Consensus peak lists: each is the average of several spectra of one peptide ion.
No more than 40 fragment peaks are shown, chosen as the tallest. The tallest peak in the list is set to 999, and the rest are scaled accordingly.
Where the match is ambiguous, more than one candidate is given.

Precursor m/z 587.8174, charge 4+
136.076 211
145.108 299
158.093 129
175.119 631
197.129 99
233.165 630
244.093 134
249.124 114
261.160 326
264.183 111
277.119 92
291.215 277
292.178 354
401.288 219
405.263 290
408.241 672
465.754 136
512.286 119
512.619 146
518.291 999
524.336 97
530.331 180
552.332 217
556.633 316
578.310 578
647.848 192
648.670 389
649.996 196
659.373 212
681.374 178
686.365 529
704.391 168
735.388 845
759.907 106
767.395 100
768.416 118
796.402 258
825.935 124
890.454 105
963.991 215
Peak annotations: 518.291 (y12(3+)) | 408.241 (y6(2+)) | 175.119 (y1) | 233.165 (IF-CO internal) | 578.310 (y9(2+)) | 686.365 (y16(3+)) | 648.670 (y15(3+)) | 292.178 (b1) | 261.160 (IF internal) | 556.633 (y13(3+)) | 145.108 (tag ion) | 405.263 (b2) | 796.402 (b5) | 401.288 (y3) | 552.332 (b3) | 963.991 (y15-NH3(2+)) | 659.373 (y5) | 649.996 (b14(3+)) | 647.848 (y10-NH3(2+)) | 530.331 (y4) | 681.374 (b4) | 704.391 (y11-NH3(2+)) | 465.754 (y7(2+)) | 244.093 (DQ internal) | 158.093 (y1-NH3) | 825.935 (y13-NH3(2+)) | 768.416 (y12-NH3(2+)) | 249.124 (FE-CO internal) | 264.183 (a1) | 890.454 (y14-NH3(2+)) | 767.395 (b11(2+)) | 524.336 (a3) | 277.119 (FE internal)
Proposed peptide: (itraq4)-FIFEDQIRPQDREELLR
Match confidence: secure, 99%
Runners-up: none found
Mods: an iTRAQ 4-plex tag on the N-terminus
Calculated monoisotopic mass: 2347.2406 Da
Share of listed intensity explained: 84%

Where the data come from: The biological source of the sample is Plasmodium falciparum. Fragmentation type: HCD.